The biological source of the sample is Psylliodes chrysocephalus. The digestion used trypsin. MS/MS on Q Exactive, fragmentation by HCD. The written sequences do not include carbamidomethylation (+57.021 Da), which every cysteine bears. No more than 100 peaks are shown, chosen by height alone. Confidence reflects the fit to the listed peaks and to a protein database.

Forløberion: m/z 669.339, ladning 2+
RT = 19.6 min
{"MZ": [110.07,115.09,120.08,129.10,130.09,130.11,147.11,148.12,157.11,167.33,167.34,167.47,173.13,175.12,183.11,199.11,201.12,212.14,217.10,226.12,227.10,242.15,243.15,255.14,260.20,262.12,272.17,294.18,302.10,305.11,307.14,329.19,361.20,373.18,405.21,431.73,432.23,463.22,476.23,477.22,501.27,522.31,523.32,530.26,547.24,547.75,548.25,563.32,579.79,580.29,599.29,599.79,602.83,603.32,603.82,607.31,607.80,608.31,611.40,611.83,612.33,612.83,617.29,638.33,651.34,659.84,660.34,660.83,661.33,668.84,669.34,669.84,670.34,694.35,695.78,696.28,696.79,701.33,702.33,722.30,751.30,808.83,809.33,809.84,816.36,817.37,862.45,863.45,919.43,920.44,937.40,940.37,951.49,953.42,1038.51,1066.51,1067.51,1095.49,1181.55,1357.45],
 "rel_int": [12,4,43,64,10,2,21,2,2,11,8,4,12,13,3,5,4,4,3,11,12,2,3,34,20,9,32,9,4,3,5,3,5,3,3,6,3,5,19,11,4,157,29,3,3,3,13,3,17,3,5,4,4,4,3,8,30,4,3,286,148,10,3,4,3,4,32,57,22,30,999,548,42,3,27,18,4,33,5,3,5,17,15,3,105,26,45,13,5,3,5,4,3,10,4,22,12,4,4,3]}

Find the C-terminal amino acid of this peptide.
The residue is arginine (R).

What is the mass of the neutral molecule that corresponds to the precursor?
Neutral mass = 2 × (m/z − 1.00728) = 1336.663 Da.

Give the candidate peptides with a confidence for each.
DGFRPAGDHIPR [near certain]

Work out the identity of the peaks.
mz,ion
110.07,imm H
120.08,imm F
157.11,y1-H2O
175.12,y1
226.12,int PAG
255.14,y2-NH3
272.17,y2
361.20,int GFR
431.73,y8^2+
432.23,y8^2+ iso1
476.23,b4
477.22,b9^2+
501.27,y9-NH3^2+
522.31,y4
523.32,y4 iso1
602.83,y11-H2O^2+
603.32,y11-NH3^2+
603.82,y11-NH3^2+ iso1
611.83,y11^2+
612.33,y11^2+ iso1
612.83,y11^2+ iso2
660.34,precursor-H2O^2+
660.83,precursor-NH3^2+
661.33,precursor-NH3^2+ iso1
669.34,precursor^2+
669.84,precursor^2+ iso1
670.34,precursor^2+ iso2
701.33,b7
702.33,b7 iso1
816.36,b8
817.37,b8 iso1
862.45,y8
863.45,y8 iso1
953.42,b9
1038.51,a10
1066.51,b10
1067.51,b10 iso1